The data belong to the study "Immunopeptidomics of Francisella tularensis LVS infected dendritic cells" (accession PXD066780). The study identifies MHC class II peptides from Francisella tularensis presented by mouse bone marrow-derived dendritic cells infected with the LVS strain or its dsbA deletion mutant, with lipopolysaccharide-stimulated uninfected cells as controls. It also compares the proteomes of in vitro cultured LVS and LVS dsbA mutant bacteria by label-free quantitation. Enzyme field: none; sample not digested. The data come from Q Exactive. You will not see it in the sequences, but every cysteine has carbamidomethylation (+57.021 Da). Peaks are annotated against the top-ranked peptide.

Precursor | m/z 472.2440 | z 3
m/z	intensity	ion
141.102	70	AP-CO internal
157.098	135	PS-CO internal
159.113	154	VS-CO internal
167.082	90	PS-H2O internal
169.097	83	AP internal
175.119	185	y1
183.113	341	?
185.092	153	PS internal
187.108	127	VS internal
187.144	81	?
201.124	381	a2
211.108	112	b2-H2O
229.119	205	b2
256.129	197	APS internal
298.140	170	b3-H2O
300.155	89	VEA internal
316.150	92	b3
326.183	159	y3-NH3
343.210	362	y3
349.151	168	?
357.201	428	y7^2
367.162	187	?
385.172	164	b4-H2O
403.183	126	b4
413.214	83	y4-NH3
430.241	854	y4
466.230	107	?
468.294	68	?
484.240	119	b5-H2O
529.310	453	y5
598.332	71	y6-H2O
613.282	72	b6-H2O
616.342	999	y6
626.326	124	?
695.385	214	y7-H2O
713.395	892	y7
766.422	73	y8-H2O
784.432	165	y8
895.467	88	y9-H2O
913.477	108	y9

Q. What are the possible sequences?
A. EVSSVEAPSVSPAR
Posterior probability: 99%

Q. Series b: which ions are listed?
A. b2, b3 and b4.

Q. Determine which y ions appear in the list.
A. y1, y3, y4, y5, y6, y7, y8 and y9.